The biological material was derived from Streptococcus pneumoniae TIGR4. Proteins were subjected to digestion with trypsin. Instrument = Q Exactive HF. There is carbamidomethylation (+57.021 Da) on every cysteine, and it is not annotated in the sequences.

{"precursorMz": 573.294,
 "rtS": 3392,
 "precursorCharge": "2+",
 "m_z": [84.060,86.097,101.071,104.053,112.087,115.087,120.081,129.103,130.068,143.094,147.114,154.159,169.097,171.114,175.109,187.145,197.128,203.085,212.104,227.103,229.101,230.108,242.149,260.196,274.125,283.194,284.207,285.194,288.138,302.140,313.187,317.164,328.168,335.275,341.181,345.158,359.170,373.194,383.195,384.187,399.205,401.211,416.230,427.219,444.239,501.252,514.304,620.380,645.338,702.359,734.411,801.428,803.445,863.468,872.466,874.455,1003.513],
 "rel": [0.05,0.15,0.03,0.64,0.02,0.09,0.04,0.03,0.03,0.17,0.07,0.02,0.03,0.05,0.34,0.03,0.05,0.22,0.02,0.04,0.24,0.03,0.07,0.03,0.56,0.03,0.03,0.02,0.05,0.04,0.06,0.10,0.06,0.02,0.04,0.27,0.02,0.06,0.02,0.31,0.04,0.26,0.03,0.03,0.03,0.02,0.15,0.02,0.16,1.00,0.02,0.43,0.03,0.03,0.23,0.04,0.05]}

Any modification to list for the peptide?
No reportable modification.

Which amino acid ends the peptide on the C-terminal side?
R, arginine.

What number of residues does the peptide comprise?
It contains 11 residues.

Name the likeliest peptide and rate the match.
{"AAMAVGMLPER": 0.99}

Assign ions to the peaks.
86.097 Imm-L/I, 104.053 Imm-M, 112.087 Imm-R-NH3, 115.087 a2, 171.114 internal-AV, 203.085 internal-AM, 227.103 internal-PE, 274.125 b3, 288.138 internal-VGM, 317.164 a4, 345.158 b4, 384.187 y3-NH3, 399.205 internal-GMLP, 401.211 y3, 501.252 b6, 514.304 y4, 645.338 y5, 702.359 y6, 801.428 y7, 872.466 y8, 1003.513 y9